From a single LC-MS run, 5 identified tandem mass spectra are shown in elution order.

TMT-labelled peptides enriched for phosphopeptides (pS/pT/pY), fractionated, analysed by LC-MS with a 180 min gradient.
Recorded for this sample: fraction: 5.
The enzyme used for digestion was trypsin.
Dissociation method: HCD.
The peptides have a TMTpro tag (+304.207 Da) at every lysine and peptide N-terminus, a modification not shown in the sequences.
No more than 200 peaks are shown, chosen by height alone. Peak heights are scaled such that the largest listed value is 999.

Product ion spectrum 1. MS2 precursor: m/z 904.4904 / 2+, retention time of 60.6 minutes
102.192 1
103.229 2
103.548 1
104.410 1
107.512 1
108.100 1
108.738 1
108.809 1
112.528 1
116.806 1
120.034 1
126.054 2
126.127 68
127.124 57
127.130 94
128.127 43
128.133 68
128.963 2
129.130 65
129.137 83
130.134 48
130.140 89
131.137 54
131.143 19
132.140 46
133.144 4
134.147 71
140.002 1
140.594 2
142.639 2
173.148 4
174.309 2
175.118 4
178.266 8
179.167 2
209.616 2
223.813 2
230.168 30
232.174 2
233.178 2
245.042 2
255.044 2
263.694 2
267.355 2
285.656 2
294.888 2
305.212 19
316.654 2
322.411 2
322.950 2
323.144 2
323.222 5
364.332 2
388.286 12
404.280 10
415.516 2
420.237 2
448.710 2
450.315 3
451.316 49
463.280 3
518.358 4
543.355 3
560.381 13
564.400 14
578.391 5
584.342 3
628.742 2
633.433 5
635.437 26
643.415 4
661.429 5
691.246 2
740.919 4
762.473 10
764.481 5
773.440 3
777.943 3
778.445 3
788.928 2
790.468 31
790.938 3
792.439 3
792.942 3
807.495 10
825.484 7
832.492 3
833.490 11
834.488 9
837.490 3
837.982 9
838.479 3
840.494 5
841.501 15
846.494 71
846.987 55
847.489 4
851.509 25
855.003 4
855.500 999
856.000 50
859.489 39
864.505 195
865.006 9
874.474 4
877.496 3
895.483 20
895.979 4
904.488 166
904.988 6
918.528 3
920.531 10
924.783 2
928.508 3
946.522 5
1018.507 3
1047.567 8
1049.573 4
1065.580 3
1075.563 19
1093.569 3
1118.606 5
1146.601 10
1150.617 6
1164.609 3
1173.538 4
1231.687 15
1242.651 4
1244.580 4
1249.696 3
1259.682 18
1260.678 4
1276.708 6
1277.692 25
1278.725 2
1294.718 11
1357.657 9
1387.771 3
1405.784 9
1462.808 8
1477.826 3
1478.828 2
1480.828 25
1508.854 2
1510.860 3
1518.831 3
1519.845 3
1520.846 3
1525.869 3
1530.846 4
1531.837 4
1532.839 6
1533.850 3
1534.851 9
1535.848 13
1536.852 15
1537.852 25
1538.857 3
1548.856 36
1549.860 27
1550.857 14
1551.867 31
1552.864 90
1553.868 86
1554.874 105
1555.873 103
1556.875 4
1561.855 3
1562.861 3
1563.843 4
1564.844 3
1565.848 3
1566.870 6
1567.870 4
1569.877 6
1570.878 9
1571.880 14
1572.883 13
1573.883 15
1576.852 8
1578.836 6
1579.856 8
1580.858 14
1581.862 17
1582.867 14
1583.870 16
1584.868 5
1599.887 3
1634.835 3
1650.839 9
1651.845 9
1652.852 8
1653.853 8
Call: VRTES(ph)SEALK
Certainty: high, 90%
Also possible: n/a
Modified residues: phosphorylation on S5 | Chemical formula: C62[13C]14H133N16[15N]4O27P | Precursor error: -4.2 ppm | Neutral mass: 1806.966 Da
Assignments:
reporter 126.127
reporter 127.124
reporter 127.130
reporter 128.127
reporter 128.133
reporter 129.130
reporter 129.137
reporter 130.134
reporter 130.140
reporter 131.137
reporter 131.143
reporter 132.140
reporter 133.144
reporter 134.147
intact tag 305.212
b1 404.280
y1 451.316
b2-NH3 543.355
b2 560.381
y2 564.400
a3 633.433
y3 635.437
b3-H2O 643.415
b3 661.429
a4 762.473
y4 764.481
b4-NH3 773.440
b4 790.468
y5 851.509
p-H3PO4++ 855.500
p-H3PO4++ isotope 856.000
b5-H3PO4 859.489
p-H2O++ 895.483
p-H2O++ isotope 895.979
p++ 904.488
p++ isotope 904.988
y6-H3PO4 920.531
b6-H3PO4 946.522
y6 1018.507
y7-H3PO4 1049.573
b7-H3PO4 1075.563
b8-H3PO4 1146.601
y8-H3PO4 1150.617
b7 1173.538
b8 1244.580
b9-H3PO4 1259.682
b9-H3PO4 isotope 1260.678
b9 1357.657

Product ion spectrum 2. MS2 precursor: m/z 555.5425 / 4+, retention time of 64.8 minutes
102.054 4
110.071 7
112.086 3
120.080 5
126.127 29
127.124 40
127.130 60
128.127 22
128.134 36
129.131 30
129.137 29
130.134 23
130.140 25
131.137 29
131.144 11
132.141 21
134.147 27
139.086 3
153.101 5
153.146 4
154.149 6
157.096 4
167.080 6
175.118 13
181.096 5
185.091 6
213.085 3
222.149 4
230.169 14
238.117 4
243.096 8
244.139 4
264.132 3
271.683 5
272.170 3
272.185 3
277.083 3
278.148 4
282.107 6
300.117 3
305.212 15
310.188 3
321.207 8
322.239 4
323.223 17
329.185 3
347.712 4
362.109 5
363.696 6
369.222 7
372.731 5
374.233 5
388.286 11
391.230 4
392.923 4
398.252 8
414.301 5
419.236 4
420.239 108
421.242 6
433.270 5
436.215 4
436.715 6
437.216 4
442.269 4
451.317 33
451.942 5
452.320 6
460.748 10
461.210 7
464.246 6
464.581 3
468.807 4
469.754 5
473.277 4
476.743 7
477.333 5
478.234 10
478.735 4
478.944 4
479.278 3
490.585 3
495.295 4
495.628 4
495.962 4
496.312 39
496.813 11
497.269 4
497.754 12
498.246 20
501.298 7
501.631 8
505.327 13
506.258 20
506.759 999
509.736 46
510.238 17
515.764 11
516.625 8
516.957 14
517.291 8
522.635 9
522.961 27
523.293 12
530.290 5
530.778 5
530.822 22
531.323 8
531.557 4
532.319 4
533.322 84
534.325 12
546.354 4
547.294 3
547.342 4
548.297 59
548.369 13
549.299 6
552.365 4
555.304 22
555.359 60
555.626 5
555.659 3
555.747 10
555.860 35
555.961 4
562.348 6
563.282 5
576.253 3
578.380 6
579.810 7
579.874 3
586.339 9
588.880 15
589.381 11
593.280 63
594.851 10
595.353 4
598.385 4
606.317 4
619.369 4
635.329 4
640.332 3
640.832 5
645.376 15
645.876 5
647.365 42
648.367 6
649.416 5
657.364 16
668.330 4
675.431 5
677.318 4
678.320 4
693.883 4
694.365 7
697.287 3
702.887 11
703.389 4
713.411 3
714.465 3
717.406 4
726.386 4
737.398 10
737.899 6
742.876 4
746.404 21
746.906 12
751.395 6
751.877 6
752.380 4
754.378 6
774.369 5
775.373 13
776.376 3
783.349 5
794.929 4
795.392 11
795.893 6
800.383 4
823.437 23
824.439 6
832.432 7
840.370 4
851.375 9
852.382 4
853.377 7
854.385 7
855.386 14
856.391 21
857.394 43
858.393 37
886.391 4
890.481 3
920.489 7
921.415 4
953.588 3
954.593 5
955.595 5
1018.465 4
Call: DIPSDTQS(ph)PVSTKR
Certainty: high, 95%
Also possible: n/a
Modified residues: phosphorylation on S8 | Chemical formula: C79[13C]14H158N21[15N]4O34P | Precursor error: -3.7 ppm | Neutral mass: 2218.141 Da
Assignments:
immonium R-NH3 112.086
reporter 126.127
reporter 127.124
reporter 127.130
reporter 128.127
reporter 128.134
reporter 129.131
reporter 129.137
reporter 130.134
reporter 130.140
reporter 131.137
reporter 131.144
reporter 132.141
reporter 134.147
y1 175.118
intact tag 305.212
y4++ 398.252
b1 420.239
b1 isotope 421.242
y6++ 496.312
y6++ isotope 496.813
a2 505.327
y7-H3PO4++ 530.822
y7-H3PO4++ isotope 531.323
b2 533.322
b2 isotope 534.325
y7++ 579.810
y8-H3PO4++ 594.851
y8-H3PO4++ isotope 595.353
y8-NH3++ 635.329
y9-H3PO4++ 645.376
y9-H3PO4++ isotope 645.876
y9++ 694.365
y10-H3PO4++ 702.887
y10-H3PO4++ isotope 703.389
b4 717.406
y10-H2O++ 742.876
y11-H3PO4++ 746.404
y11-H3PO4++ isotope 746.906
y10++ 751.877
y10++ isotope 752.380
y12-H3PO4++ 794.929
y11++ 795.392
y11++ isotope 795.893
b5 832.432

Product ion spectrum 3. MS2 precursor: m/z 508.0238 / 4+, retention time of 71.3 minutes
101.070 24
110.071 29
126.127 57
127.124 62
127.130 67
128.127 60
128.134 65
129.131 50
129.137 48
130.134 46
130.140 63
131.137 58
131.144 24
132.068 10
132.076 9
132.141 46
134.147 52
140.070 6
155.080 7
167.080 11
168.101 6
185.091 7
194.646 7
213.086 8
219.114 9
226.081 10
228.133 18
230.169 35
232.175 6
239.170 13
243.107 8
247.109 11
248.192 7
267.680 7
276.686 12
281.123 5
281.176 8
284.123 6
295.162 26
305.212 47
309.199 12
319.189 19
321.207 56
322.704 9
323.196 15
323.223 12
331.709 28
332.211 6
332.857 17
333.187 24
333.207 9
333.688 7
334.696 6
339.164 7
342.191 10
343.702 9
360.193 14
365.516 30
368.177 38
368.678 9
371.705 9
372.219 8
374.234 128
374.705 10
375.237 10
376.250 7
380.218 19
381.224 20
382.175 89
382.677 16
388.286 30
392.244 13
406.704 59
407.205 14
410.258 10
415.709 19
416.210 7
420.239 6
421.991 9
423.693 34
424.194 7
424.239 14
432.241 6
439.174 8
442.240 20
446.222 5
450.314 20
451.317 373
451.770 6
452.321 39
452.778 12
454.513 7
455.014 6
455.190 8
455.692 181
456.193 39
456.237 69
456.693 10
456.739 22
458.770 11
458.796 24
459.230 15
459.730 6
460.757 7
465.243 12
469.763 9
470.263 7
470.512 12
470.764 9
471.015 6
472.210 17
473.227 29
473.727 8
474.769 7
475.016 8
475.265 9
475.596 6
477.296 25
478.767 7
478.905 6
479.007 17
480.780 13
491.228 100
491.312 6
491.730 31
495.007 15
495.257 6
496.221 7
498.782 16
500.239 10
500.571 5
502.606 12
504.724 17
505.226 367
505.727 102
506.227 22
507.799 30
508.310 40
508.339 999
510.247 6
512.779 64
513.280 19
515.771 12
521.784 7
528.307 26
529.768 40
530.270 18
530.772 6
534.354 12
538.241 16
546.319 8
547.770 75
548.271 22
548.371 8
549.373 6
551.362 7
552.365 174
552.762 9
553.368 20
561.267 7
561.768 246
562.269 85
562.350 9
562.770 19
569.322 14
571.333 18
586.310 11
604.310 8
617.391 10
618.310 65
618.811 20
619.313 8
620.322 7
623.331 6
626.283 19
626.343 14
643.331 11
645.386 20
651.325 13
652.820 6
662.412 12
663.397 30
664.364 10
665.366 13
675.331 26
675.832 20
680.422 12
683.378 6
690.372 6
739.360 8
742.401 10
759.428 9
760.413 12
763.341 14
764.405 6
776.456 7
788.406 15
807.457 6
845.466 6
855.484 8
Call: S(ph)PGHM(ox)VILNQTK
Certainty: very high, 99%
Also possible: n/a
Modified residues: phosphorylation on S1 and oxidation on M5 | Chemical formula: C73[13C]14H148N19[15N]4O27PS | Precursor error: -3.1 ppm | Neutral mass: 2028.066 Da
Assignments:
immonium Q 101.070
immonium H 110.071
reporter 126.127
reporter 127.124
reporter 127.130
reporter 128.127
reporter 128.134
reporter 129.131
reporter 129.137
reporter 130.134
reporter 130.140
reporter 131.137
reporter 131.144
reporter 132.141
reporter 134.147
internal PG 155.080
internal M(ox)V-CO 219.114
internal LN 228.133
internal NQ 243.107
internal M(ox)V 247.109
y2-H2O++ 267.680
y2++ 276.686
intact tag 305.212
y3-H2O++ 331.709
y3-H2O++ isotope 332.211
b4-H3PO4++ 333.187
b4-H3PO4++ isotope 333.688
internal M(ox)VI 360.193
b4++ 382.175
b4++ isotope 382.677
b5-H3PO4++ 406.704
b5-H3PO4++ isotope 407.205
internal PGHM(ox) 439.174
y1 451.317
y1 isotope 452.321
b5++ 455.692
b5++ isotope 456.193
b6-H3PO4++ 456.237
b5++ 2nd isotope 456.693
b6-H3PO4++ isotope 456.739
b1 472.210
b6-H2O++ 496.221
b6++ 505.226
b6++ isotope 505.727
b6++ 2nd isotope 506.227
b7-H3PO4++ 512.779
b7-H3PO4++ isotope 513.280
b3-H3PO4 528.307
y2-H2O 534.354
internal PGHM(ox)V 538.241
y2 552.365
b7-H2O++ 552.762
y2 isotope 553.368
b7++ 561.768
b7++ isotope 562.269
b7++ 2nd isotope 562.770
b8-H3PO4++ 569.322
b8++ 618.310
b8++ isotope 618.811
b8++ 2nd isotope 619.313
b3 626.283
b9-H3PO4++ 626.343
internal PGHM(ox)VI 651.325
y3-H2O 662.412
y3-NH3 663.397
b4-H3PO4 665.366
b9++ 675.331
b9++ isotope 675.832
y3 680.422
b10-H3PO4++ 690.372
b10++ 739.360
b4 763.341
y4-H2O 776.456

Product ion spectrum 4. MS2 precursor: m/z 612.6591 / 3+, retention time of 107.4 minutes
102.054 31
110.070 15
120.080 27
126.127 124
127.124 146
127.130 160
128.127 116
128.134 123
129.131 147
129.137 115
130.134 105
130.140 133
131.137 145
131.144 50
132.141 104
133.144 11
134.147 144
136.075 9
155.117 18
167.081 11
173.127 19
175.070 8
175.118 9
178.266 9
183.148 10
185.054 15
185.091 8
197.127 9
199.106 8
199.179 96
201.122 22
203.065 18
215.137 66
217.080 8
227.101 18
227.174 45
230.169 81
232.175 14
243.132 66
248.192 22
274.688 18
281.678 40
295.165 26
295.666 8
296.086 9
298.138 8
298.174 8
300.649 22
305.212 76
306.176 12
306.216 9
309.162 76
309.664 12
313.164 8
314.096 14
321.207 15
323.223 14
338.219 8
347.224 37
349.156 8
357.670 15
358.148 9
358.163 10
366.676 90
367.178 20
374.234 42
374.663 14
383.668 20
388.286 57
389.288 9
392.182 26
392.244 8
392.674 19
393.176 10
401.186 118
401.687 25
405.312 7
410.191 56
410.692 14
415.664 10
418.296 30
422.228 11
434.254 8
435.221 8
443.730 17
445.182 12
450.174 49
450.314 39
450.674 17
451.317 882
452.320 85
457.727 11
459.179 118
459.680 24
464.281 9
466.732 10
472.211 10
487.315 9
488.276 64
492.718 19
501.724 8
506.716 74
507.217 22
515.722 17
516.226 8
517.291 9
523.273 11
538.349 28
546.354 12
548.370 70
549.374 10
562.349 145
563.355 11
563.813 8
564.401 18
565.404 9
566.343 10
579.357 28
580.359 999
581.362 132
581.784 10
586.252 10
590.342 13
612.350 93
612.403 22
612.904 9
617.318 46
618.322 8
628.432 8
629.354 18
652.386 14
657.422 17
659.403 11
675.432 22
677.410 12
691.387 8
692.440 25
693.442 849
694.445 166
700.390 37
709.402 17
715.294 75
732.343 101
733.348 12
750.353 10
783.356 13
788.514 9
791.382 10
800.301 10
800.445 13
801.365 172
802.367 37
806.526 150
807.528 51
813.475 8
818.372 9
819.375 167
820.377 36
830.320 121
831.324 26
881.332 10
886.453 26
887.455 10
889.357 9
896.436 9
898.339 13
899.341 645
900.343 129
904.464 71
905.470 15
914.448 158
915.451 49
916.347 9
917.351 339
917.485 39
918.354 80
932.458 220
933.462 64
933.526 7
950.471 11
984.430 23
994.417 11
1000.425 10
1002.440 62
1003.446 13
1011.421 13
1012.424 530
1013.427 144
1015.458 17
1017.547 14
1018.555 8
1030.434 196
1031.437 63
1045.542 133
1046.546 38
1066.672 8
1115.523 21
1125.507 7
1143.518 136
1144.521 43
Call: S(ph)NEDSLILEK
Certainty: very high, 98%
Also possible: n/a
Modified residues: phosphorylation on S1 | Chemical formula: C64[13C]14H133N14[15N]4O29P | Precursor error: -1.1 ppm | Neutral mass: 1834.955 Da
Assignments:
immonium E 102.054
reporter 126.127
reporter 127.124
reporter 127.130
reporter 128.127
reporter 128.134
reporter 129.131
reporter 129.137
reporter 130.134
reporter 130.140
reporter 131.137
reporter 131.144
reporter 132.141
reporter 133.144
reporter 134.147
internal SL-CO 173.127
internal DS-CO 175.070
internal DS-H2O 185.054
internal LI-CO 199.179
internal SL 201.122
internal DS 203.065
internal LE-CO 215.137
internal LI 227.174
internal LE 243.132
y2-H2O++ 281.678
intact tag 305.212
intact tag isotope 306.216
y3-H2O++ 338.219
y3++ 347.224
y1 451.317
y1 isotope 452.320
b1 472.211
b2-H3PO4 488.276
y2-H2O 562.349
y2-H2O isotope 563.355
y2 580.359
y2 isotope 581.362
b2 586.252
b3-H3PO4 617.318
b3-H3PO4 isotope 618.322
y3-H2O 675.432
y3 693.442
y3 isotope 694.445
b3 715.294
b4-H3PO4 732.343
b4-H3PO4 isotope 733.348
y4-H2O 788.514
y4 806.526
y4 isotope 807.528
b5-H3PO4 819.375
b5-H3PO4 isotope 820.377
b4 830.320
b4 isotope 831.324
a5 889.357
b5-H2O 899.341
b5-H2O isotope 900.343
b5 917.351
b5 isotope 918.354
b6-H3PO4 932.458
b6-H3PO4 isotope 933.462
a6 1002.440
a6 isotope 1003.446
b6-H2O 1012.424
b6-H2O isotope 1013.427
b6 1030.434
b6 isotope 1031.437
b7-H3PO4 1045.542
b7-H3PO4 isotope 1046.546
a7 1115.523
b7-H2O 1125.507
b7 1143.518
b7 isotope 1144.521

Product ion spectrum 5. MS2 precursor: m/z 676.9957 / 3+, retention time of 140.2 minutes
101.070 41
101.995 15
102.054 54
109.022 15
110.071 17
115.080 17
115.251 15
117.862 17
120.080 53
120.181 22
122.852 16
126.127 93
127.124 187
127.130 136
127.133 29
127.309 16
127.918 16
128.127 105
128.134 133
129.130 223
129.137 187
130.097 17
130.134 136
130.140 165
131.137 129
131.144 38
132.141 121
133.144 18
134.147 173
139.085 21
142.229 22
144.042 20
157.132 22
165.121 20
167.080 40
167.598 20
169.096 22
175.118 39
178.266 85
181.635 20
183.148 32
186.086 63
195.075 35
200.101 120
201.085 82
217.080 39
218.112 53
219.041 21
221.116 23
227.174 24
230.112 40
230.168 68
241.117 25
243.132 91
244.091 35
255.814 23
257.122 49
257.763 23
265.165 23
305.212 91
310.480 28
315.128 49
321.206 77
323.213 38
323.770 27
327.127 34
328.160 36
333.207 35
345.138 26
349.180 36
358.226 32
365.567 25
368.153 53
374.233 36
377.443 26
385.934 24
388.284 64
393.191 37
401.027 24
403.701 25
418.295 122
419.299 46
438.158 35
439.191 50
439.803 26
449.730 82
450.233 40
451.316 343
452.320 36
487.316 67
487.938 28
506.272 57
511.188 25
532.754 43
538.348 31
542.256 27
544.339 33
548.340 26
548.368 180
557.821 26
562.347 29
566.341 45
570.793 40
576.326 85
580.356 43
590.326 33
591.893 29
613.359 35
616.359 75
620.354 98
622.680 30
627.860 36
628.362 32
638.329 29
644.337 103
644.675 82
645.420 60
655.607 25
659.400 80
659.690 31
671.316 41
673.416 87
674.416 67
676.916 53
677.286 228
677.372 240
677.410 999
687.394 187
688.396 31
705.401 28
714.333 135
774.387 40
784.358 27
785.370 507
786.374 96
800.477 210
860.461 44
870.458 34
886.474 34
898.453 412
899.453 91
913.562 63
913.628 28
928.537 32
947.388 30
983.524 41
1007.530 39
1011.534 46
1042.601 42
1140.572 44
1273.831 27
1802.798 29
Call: S(ph)IEALLEAGQAQDTQA
Certainty: high, 90%
Also possible: n/a
Modified residues: phosphorylation on S1 | Chemical formula: C76[13C]7H139N20[15N]2O34P | Precursor error: -4.2 ppm | Neutral mass: 2027.965 Da
Assignments:
immonium Q 101.070
immonium E 102.054
reporter 126.127
reporter 127.124
reporter 127.130
reporter 127.133
reporter 128.127
reporter 128.134
reporter 129.130
reporter 129.137
reporter 130.134
reporter 130.140
reporter 131.137
reporter 131.144
reporter 132.141
reporter 133.144
reporter 134.147
y2-H2O 200.101
y2-NH3 201.085
y2 218.112
internal AGQ 257.122
intact tag 305.212
internal AQD 315.128
internal QDT-H2O 327.127
internal QAQ 328.160
internal QDT 345.138
b2-H3PO4 487.316
b3-H3PO4 616.359
p-H3PO4+++ 644.337
p-H3PO4+++ isotope 644.675
p-NH3+++ 671.316
b4-H3PO4 687.394
b4-H3PO4 isotope 688.396
b3 714.333
b4 785.370
b4 isotope 786.374
b5-H3PO4 800.477
a5 870.458
b5 898.453
b5 isotope 899.453
b6-H3PO4 913.562
b6 1011.534
b7-H3PO4 1042.601
b7 1140.572